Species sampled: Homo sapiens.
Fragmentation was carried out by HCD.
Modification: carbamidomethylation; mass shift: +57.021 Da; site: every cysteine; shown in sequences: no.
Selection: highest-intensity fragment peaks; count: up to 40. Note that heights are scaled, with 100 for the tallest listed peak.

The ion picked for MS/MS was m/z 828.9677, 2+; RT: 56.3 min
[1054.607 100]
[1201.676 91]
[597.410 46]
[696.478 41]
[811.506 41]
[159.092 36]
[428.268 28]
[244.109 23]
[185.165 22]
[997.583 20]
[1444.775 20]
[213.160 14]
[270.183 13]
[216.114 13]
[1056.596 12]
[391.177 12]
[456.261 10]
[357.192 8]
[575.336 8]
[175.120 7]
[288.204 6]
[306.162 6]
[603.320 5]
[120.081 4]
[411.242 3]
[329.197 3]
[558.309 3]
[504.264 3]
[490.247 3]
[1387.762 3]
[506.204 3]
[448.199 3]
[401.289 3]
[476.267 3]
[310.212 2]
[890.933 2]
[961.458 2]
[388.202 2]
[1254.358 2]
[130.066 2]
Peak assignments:
y1	175.120
y2	288.204
y3	401.289
y5	597.410
y6	696.478
y7	811.506
y8	997.583
y9	1054.607
y10	1201.676
y11	1387.762
y12	1444.775
b2	213.160
b3	270.183
b4	456.261
b8	961.458
a2	185.165
a4	428.268
int. GW-CO	216.114
int. GW	244.109
int. PVI	310.212
int. LGW	357.192
int. GWF	391.177
int. GWFG	448.199
int. LGWF	504.264
int. FGWD	506.204
imm. F	120.081
imm. W	159.092
Match: VLGWFGWDVPVILR (0.99)
Formula: C83H121N19O17
Calculated monoisotopic mass: 1655.9188 Da
Precursor mass error: +1.2 ppm
Share of listed intensity explained: 91%
Measured neutral mass: 1655.921 Da
Stretches of unproven order: V1-L2, P10-V11